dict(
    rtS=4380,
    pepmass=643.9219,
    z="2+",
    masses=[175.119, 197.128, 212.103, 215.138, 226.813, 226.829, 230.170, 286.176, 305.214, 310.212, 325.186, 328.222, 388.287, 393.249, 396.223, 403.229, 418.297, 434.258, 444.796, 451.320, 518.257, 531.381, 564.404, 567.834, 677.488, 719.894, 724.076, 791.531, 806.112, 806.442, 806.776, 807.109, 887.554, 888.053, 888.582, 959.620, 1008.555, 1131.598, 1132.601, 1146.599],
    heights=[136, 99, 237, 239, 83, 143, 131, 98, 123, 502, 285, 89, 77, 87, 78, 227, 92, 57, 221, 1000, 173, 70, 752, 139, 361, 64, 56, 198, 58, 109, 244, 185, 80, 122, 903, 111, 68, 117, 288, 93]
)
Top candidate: LTIAPNLLK(+304.21) (0.99)
PTMs: a TMTpro tag on K9; Precursor error: -0.1 ppm; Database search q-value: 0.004; Measured neutral mass: 1285.829 Da
Peak identities: 451.32 y1 | 564.40 y2 | 677.49 y3 | 791.53 y4 | 888.58 y5 | 444.80 y5++ | 959.62 y6 | 215.14 b2 | 328.22 b3 | 197.13 b2-H2O | 310.21 b3-H2O | 212.10 PN internal | 286.18 TIA internal | 325.19 PNL internal | 396.22 IAPN internal | 305.21 whole tag

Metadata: Digestion of the proteins employed trypsin. Instrument for these spectra: Orbitrap Fusion Lumos.